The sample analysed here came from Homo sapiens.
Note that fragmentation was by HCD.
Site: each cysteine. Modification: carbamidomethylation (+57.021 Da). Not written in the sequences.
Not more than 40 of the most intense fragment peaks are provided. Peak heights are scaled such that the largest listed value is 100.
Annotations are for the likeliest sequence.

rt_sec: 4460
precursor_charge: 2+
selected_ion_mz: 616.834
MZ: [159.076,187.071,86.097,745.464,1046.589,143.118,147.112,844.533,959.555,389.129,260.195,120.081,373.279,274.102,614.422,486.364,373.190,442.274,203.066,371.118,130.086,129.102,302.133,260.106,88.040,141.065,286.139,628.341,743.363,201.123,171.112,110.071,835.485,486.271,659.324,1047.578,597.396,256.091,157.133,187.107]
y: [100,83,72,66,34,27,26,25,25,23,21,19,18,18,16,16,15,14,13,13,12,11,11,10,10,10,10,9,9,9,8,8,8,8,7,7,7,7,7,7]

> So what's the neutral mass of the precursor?
The calculation (m/z − 1.00728) × 2 returns 1231.653 Da.

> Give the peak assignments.
159.076: a_2 | 187.071: b_2 | 86.097: Imm-L/I | 745.464: y_6 | 1046.589: y_9 | 147.112: y_1 | 844.533: y_7 | 959.555: y_8 | 389.129: b_4 | 260.195: y_2 | 373.279: y_3 | 274.102: b_3 | 614.422: y_5 | 486.364: y_4 | 373.190: MQL internal | 203.066: SN[Deamidated] internal | 371.118: b_4-H2O | 130.086: y_1-NH3 | 129.102: y_1-H2O | 302.133: SN[Deamidated]V internal | 260.106: MQ internal | 88.040: a_1 | 486.271: MQLL internal | 597.396: y_5-NH3 | 256.091: b_3-H2O

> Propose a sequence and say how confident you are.
DASN[Deamidated]VMQLLLK
ID confidence: 99%

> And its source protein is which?
Ran-binding protein 6 (RANBP6, O60518), residues 584 to 594.